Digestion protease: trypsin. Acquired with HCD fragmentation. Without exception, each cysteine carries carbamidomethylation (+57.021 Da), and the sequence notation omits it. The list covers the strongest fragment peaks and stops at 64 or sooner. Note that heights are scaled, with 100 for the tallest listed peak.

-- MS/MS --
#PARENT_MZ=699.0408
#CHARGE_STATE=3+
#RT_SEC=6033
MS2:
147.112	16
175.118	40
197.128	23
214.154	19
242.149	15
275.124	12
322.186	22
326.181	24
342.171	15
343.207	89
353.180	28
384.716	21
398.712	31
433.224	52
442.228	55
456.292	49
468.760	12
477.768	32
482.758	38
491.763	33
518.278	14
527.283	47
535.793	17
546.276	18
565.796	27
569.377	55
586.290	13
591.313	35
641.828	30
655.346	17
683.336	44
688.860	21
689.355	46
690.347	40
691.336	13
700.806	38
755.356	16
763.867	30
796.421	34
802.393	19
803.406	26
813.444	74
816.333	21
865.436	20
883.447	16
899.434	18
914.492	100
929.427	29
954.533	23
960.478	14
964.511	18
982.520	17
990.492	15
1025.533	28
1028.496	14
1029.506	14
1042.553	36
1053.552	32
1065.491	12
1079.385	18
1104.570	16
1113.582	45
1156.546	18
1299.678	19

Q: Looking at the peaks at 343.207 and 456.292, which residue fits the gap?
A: Observed difference: 113.085. Matching residue: leucine or isoleucine (L/I). Residue mass: 113.084.

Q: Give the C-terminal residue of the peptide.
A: R = arginine.

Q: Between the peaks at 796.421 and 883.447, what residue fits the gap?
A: The gap is 87.026, which matches serine (S), residue mass 87.032.

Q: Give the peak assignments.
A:
| m/z | ion |
|---|---|
| 175.118 | y1 +R |
| 343.207 | y3 +PA |
| 456.292 | y4 +L |
| 569.377 | y5 +L |
| 813.444 | y7 +DE |
| 914.492 | y8 +T |
| 1042.553 | y9 +Q |
| 1113.582 | y10 +A |
| 1299.678 | y12 +SV |
| 546.276 | b5 |
| 683.336 | b6 +H |
| 342.171 | b6^2 |
| 796.421 | b7 +I |
| 398.712 | b7^2 |
| 883.447 | b8 +S |
| 442.228 | b8^2 |
| 982.520 | b9 +V |
| 491.763 | b9^2 |
| 1053.552 | b10 +A |
| 527.283 | b10^2 |
| 591.313 | b11^2 +Q |
| 641.828 | b12^2 +T |
| 763.867 | b14^2 +DE |
| 326.181 | y3-NH3 |
| 1025.533 | y9-NH3 |
| 865.436 | b8-H2O |
| 433.224 | b8-H2O^2 |
| 964.511 | b9-H2O |
| 482.758 | b9-H2O^2 |
| 518.278 | b10-H2O^2 |
| 690.347 | b13-H2O^2 |
| 755.356 | b14-NH3^2 |
| 275.124 | int(HH) |

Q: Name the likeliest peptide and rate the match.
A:
* ASLHHHISVAQTDELLPAR	0.99

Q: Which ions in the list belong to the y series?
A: y1, y3, y4, y5, y7, y8, y9, y10 and y12.